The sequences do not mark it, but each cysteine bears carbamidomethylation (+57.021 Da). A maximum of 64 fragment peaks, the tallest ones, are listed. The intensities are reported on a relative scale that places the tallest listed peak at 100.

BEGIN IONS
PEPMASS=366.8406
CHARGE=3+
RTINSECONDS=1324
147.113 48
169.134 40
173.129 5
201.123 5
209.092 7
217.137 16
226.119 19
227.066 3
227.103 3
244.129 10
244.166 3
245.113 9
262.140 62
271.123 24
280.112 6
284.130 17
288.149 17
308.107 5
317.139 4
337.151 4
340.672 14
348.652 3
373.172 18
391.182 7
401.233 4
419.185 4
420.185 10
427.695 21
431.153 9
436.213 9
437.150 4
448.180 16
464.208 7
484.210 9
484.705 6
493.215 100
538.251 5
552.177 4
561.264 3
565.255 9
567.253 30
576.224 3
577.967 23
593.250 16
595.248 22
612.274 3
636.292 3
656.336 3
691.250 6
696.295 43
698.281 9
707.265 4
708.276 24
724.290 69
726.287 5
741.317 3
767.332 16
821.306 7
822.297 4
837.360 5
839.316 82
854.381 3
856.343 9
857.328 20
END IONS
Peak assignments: 147.113 y1 | 201.123 b3++ | 217.137 a2 | 244.129 y2-H2O | 245.113 y2-NH3 | 262.140 y2 | 373.172 y3-H2O | 391.182 y3 | 401.233 b3 | 427.695 y6++ | 437.150 internal CFE | 448.180 internal MRC | 464.208 internal RCF | 484.210 y7-H2O++ | 484.705 y7-NH3++ | 493.215 y7++ | 538.251 y4 | 552.177 internal CFED | 561.264 b4 | 593.250 internal RCFE | 595.248 internal MRCF | 698.281 y5 | 854.381 y6
Top hit: LMRCFEDK
Posterior probability: 99%
Bonds covered: 7 of 7
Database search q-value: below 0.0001
Precursor neutral mass: 1097.500 Da
Order not fixed by the main ion series: none

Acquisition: The study's record names Homo sapiens and Mus musculus. Sample conditions: genotype: JMJD5 wild type. Proteins were proteolysed with trypsin. The instrument in this experiment was Orbitrap Fusion Lumos; ions were fragmented by HCD.